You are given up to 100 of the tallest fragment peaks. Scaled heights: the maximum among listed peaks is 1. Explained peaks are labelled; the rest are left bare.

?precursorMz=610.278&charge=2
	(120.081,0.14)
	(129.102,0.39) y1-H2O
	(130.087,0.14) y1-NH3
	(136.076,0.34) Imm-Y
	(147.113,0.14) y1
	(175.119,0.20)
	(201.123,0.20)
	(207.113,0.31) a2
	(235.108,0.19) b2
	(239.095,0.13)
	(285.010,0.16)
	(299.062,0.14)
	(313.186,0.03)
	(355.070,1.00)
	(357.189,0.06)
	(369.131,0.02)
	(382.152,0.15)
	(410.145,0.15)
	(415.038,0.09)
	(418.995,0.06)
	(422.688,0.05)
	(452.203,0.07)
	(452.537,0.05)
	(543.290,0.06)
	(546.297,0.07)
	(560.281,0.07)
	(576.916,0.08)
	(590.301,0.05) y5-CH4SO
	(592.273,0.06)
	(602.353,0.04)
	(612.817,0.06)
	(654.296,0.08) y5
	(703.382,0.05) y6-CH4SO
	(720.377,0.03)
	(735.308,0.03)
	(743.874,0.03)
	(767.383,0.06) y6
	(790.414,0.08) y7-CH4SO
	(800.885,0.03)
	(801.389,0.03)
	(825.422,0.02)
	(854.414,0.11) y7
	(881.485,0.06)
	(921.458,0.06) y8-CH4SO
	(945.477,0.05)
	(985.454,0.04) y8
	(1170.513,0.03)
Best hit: AYMSIM(ox)TQMK (70%) / AYMSIMTQM(ox)K (25%)
Positional isomers that this scan does not fully resolve.
Protein match: NFX1-type zinc finger-containing protein 1 (ZNFX1, Q9P2E3) | Location: 714-723 | Organism: Homo sapiens | Measured neutral mass: 1218.541 Da

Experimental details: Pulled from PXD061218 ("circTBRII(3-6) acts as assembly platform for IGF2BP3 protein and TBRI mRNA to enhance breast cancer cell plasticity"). The sample derives from Homo sapiens. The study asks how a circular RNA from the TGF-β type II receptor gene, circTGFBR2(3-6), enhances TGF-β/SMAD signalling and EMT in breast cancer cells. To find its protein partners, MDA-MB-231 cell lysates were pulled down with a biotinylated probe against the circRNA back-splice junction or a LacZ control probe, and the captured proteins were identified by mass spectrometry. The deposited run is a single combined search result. Sample conditions: strain: MDA-MB-231; material: cell lysate; extract: RNA pull-down with biotinylated antisense probe, on-bead tryptic digest. Protein cleavage by trypsin. Acquisition details: instrument Orbitrap Exploris 480, fragmentation HCD.